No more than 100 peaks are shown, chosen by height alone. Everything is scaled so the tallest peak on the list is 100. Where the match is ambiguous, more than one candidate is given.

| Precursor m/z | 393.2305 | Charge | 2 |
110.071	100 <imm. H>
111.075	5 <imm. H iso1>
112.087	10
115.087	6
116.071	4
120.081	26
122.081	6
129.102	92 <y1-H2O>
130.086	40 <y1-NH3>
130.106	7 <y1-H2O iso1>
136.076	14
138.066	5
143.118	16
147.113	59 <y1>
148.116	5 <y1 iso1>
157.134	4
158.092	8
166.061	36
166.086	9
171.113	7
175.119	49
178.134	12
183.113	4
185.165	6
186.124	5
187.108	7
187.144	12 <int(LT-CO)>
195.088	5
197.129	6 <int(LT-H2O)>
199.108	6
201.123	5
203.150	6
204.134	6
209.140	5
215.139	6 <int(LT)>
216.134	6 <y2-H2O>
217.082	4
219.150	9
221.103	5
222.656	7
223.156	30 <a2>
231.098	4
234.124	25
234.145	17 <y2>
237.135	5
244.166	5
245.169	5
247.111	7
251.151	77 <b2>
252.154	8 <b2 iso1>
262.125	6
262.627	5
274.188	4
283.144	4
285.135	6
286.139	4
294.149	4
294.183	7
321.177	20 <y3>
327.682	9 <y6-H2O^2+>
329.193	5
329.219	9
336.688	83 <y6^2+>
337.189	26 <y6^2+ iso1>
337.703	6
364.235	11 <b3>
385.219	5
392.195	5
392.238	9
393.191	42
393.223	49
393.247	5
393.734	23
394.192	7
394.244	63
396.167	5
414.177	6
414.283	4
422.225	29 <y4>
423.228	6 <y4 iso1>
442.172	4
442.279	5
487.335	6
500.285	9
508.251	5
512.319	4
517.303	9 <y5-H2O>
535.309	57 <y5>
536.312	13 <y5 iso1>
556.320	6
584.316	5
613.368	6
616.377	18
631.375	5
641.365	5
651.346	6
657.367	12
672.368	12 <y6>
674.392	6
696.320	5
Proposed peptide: LHLTSSK (near certain, 99%)
Modifications: none; Calculated mass: 784.4443 Da; Mass error: +2.7 ppm; Bond coverage: 6 of 6

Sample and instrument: Digestion enzyme: trypsin. Instrument used: Orbitrap Exploris 480. Fragmentation used: HCD.